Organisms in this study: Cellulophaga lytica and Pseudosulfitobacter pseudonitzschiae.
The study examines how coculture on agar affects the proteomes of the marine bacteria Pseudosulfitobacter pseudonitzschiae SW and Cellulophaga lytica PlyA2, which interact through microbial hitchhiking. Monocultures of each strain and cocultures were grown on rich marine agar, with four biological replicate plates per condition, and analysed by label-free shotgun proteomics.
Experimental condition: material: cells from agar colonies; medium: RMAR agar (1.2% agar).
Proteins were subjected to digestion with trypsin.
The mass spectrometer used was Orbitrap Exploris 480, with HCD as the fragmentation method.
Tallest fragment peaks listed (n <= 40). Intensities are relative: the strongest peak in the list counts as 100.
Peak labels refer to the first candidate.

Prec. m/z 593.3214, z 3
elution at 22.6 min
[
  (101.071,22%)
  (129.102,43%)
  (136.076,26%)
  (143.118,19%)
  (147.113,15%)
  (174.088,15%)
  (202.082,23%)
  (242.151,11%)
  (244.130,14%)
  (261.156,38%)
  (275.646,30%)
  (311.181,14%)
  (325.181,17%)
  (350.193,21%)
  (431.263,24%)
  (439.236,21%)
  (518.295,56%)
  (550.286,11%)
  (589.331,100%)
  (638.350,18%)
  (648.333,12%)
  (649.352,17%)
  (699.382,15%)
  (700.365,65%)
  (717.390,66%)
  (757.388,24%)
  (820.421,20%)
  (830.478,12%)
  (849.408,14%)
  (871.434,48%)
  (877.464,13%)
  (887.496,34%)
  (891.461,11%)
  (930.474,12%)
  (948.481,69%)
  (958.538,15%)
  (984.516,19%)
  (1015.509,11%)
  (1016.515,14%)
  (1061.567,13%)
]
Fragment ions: 147.113: y1 +K, 261.156: y2 +N, 431.263: y4 +GI, 518.295: y5 +S, 589.331: y6 +A, 717.390: y7 +Q, 830.478: y8 +L, 887.496: y9 +G, 958.538: y10 +A, 648.333: b5, 820.421: b7 +TA, 891.461: b8 +A, 948.481: b9 +G, 1061.567: b10 +L, 129.102: y1-H2O, 244.130: y2-NH3, 699.382: y7-H2O, 700.365: y7-NH3, 350.193: y7-H2O^2, 930.474: b9-H2O, 242.151: QI internal, 101.071: immonium Q, 136.076: immonium Y
Interpretation: YKDQITAAGLQASGINK
Chance of being right: 99%
Other possibilities: none found
Mods: none | Mass error: +3.0 ppm | Intensity explained: 68% | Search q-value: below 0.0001 | Taxon: Cellulophaga lytica | Residues whose order the peaks leave open: Y1-I5, T6-A7, G14-I15
Probably mixed in: RHQQVIDYVFDKTK [z=3] - 550.286: b4, 638.350: y5, 649.352: b5, 877.464: b7, 1015.509: y8